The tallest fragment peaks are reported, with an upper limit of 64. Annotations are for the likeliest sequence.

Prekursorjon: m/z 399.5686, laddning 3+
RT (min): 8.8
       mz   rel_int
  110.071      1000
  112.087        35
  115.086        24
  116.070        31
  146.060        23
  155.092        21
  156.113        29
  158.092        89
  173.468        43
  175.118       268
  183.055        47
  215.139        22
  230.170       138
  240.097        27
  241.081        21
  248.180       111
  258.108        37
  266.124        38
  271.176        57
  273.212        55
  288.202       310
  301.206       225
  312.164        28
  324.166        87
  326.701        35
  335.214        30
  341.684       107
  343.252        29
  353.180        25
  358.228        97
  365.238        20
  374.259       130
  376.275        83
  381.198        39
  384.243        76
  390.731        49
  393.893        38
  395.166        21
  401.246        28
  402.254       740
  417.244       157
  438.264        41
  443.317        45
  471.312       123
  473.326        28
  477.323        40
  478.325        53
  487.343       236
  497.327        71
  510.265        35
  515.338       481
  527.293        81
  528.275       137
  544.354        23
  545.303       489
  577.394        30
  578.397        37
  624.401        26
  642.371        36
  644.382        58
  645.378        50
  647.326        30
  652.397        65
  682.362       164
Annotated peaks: 175.118 (y1); 288.202 (y2); 417.244 (y3); 545.303 (y4); 682.362 (y5); 341.684 (y5^2+); 301.206 (b1); 402.254 (b2); 515.338 (b3); 652.397 (b4); 326.701 (b4^2+); 390.731 (b5^2+); 158.092 (y1-NH3); 271.176 (y2-NH3); 527.293 (y4-H2O); 528.275 (y4-NH3); 384.243 (b2-H2O); 497.327 (b3-H2O); 273.212 (a1); 374.259 (a2); 487.343 (a3); 624.401 (a4); 393.893 (precursor-NH3^3+); 215.139 (internal TI); 240.097 (internal QE-H2O); 258.108 (internal QE); 266.124 (internal HQ); 395.166 (internal HQE); 110.071 (imm(H)); 112.087 (imm(R-NH3)); 230.170 (tag ion)
Best match: [TMT6plex]-ATIHQEIR (confidence 0.99)
Calculated monoisotopic mass: 1195.6876 Da
Matched intensity: 79%
Bond coverage: 7 of 7
Protein: Pseudouridine synthase-like protein (CTHT_0070710, G0SFG3)
Protein positions: 147-154
Protein's organism: Chaetomium thermophilum
Residues the ladder does not order: none

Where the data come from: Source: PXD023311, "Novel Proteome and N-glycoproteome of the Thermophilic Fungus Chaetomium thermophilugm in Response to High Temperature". The sample derives from Thermochaetoides thermophila. Recorded for this sample: strain: CGMCC 3.17990; material: mycelium; medium: CCM medium; time: 3 days growth; temperature: 30, 50 and 55 °C mixed in one TMT set; fraction: 18. Protease: trypsin. Acquisition: HCD on Q Exactive Plus.